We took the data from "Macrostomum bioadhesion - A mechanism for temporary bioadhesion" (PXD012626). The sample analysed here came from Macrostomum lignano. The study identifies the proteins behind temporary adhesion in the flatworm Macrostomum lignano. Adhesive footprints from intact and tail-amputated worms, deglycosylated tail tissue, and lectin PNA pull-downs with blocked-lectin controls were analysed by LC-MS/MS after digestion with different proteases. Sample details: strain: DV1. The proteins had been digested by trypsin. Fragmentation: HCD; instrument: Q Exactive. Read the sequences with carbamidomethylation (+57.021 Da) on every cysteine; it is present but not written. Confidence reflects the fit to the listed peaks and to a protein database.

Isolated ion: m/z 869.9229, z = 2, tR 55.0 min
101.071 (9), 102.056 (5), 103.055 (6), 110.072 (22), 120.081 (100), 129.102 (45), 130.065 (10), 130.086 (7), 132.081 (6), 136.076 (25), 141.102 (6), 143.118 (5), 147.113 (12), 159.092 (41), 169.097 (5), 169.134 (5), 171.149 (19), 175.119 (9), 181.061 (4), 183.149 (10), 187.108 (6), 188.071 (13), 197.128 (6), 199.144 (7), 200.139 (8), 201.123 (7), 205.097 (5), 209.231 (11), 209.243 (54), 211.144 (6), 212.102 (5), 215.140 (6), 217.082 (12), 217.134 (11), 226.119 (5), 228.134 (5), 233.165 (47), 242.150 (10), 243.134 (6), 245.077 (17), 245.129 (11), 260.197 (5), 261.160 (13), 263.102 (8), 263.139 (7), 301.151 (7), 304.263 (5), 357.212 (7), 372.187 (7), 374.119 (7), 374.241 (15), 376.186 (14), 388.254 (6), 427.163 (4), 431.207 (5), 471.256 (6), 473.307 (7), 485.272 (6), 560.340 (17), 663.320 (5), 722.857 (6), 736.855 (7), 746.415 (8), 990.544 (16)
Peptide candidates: {"LFDEEDPFWSVNIK": "99%"}
Calculated monoisotopic mass: 1737.8250 Da; Precursor mass error: +3.6 ppm; Backbone bonds with an ion: 9 of 13; Observed mass: 1737.831 Da; Order not fixed by the main ion series: L1-F2, E4-D6, P7-F8
Fragment assignments:
120.08 → imm F
233.17 → a2
129.10 → y1-H2O
159.09 → imm W
560.34 → y5
990.54 → y8
374.24 → y3
376.19 → b3
261.16 → b2
147.11 → y1
746.42 → y6
374.12 → internal DEE
357.21 → y3-NH3
473.31 → y4
130.09 → y1-NH3
301.15 → internal SVN
260.20 → y2
431.21 → internal PFW
102.06 → imm E